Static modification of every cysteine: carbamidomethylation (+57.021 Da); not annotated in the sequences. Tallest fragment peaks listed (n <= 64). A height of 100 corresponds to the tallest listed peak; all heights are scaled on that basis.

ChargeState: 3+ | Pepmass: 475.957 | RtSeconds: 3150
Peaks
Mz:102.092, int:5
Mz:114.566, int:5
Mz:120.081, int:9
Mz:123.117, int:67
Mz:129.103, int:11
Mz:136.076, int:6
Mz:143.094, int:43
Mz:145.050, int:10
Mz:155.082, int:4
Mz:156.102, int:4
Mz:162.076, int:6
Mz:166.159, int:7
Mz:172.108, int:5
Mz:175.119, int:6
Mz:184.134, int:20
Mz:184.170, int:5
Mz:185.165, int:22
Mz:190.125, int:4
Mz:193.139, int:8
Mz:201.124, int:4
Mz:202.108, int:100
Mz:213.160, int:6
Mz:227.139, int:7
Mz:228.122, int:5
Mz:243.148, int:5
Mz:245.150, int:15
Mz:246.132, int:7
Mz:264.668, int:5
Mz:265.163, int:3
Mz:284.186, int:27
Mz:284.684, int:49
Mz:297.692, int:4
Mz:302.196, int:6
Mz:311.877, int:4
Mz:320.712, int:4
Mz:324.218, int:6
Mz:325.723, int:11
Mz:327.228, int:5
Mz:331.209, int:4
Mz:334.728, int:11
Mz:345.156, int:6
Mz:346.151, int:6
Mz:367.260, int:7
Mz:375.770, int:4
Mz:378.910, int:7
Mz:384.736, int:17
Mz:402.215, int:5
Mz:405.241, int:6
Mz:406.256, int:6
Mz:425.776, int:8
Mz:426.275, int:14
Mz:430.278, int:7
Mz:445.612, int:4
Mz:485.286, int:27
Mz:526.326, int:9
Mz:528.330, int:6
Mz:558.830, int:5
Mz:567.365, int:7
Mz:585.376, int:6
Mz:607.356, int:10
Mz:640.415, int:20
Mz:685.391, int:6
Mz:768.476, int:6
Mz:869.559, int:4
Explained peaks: 175.119 y1 +R, 331.209 y3 +VG, 430.278 y4 +V, 640.415 y6 +PI, 320.712 y6++, 869.559 y8 +TK, 558.830 y10++ +GW(kyn), 607.356 y11++ +P, 405.241 y11+++, 213.160 b2 +IV, 426.275 y8-H2O++, 185.165 a2
Best candidate: IVPGW(kyn)TKPIVVGR 60%; else LVPGW(kyn)TKPIVVGR 10%
The I/L forms fit the peaks equally well.
Precursor neutral mass: 1424.849 Da

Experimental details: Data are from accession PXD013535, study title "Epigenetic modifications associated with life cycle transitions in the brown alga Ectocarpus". Material from Ectocarpus siliculosus was analysed. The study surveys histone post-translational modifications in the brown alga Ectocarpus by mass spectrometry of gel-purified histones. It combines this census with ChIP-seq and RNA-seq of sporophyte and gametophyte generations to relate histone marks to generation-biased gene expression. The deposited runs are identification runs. The sample: strain: Ec32; material: histones from isolated nuclei; extract: acid-extracted histones, SDS-PAGE gel band, protease digest. Proteolytic enzyme: trypsin. Instrument = Q Exactive HF-X; fragmentation = HCD.